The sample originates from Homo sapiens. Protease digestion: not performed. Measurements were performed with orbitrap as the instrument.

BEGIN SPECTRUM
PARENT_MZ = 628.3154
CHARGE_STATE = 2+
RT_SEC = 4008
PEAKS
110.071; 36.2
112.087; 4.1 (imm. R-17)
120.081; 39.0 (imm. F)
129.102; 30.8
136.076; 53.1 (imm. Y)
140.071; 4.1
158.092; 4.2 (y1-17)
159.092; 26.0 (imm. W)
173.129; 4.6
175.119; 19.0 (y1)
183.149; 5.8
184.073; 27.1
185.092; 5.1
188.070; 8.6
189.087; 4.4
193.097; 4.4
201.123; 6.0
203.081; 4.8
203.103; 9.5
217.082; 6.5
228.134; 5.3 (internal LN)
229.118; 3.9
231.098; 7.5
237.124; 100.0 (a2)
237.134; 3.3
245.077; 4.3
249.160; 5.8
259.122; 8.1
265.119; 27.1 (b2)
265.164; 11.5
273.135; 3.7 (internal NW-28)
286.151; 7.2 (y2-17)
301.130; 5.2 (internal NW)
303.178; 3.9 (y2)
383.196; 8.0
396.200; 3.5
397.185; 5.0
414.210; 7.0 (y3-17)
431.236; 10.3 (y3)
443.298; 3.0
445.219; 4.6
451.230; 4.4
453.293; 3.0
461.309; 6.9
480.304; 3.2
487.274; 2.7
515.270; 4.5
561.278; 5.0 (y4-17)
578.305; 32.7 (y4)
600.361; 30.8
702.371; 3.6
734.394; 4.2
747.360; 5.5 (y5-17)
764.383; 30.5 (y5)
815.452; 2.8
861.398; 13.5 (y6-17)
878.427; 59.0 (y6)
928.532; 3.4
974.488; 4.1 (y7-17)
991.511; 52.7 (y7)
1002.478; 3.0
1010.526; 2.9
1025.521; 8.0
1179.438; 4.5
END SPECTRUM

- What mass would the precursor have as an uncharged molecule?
  Result 1254.616 Da; calc: (m/z − 1.00728) × 2.

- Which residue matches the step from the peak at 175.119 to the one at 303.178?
  The residue matching the gap of 128.059 is glutamine (Q), residue mass 128.059.

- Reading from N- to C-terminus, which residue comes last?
  Residue: arginine (R).

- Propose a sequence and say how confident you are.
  {"TYLNWFQQR": "almost certain"}